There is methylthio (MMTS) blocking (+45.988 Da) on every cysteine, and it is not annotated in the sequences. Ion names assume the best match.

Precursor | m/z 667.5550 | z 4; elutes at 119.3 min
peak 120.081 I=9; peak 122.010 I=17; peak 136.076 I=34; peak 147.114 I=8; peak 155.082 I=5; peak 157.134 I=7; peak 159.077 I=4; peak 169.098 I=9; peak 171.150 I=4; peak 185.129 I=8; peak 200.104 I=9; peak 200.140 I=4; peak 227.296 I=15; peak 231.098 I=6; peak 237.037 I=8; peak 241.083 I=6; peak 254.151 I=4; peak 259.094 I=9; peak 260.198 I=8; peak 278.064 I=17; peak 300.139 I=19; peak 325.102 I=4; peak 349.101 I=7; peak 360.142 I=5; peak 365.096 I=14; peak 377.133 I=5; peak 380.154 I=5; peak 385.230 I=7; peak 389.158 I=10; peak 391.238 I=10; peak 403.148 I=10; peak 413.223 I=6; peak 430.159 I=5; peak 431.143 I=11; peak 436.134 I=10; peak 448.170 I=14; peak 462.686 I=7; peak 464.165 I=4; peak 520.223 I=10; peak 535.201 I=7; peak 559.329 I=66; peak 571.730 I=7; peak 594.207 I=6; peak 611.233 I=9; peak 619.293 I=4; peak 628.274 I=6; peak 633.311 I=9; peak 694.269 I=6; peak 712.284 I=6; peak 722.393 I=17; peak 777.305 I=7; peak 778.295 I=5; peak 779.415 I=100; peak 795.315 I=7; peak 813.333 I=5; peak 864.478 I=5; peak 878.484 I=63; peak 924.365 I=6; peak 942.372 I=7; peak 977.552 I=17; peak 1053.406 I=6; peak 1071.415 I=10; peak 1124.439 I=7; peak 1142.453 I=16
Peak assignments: y1 at 147.114, y2 at 260.198, y3 at 391.238, y5 at 559.329, y6 at 722.393, y7 at 779.415, y8 at 878.484, y9 at 977.552, b2 at 200.104, b3 at 349.101, b4 at 448.170, b5 at 611.233, b6 at 712.284, b7 at 813.333, b8 at 942.372, b9 at 1071.415, b10 at 1142.453, y11-NH3++ at 619.293, b4-H2O at 430.159, b4-NH3 at 431.143, b5-NH3 at 594.207, b6-H2O at 694.269, b7-H2O at 795.315, b8-H2O at 924.365, b9-H2O at 1053.406, b10-H2O at 1124.439, internal-AI-CO at 157.134, internal-AS at 159.077, internal-PA at 169.098, internal-AI at 185.129, internal-TE at 231.098, internal-SC at 237.037, internal-EE-H2O at 241.083, internal-EE at 259.094, internal-CQ at 278.064, internal-PAM at 300.139, internal-TEE at 360.142, internal-SCQ at 365.096, internal-CQV at 377.133, internal-PAMI at 413.223, internal-ASCQ at 436.134, internal-SCQV at 464.165, imm(Y) at 136.076
Peptide call: QACVYTTEEAIASCQVVGYPAMIK
Conf.: 99%
Modified residues: only the fixed ones; Monoisotopic mass: 2666.1923 Da; Mass error: -0.5 ppm; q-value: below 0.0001; Neutral mass: 2666.191 Da

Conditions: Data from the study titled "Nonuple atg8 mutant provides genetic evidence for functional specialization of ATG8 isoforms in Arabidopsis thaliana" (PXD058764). The sample under study is from Arabidopsis thaliana. Conditions of this sample: strain: Col-0; material: seedlings, 7-day-old; extract: streptavidin pull-down of biotinylated proteins, on-bead trypsin digest. Protein digestion was performed with trypsin. Fragment spectra were generated by HCD and measured on Orbitrap Exploris 480.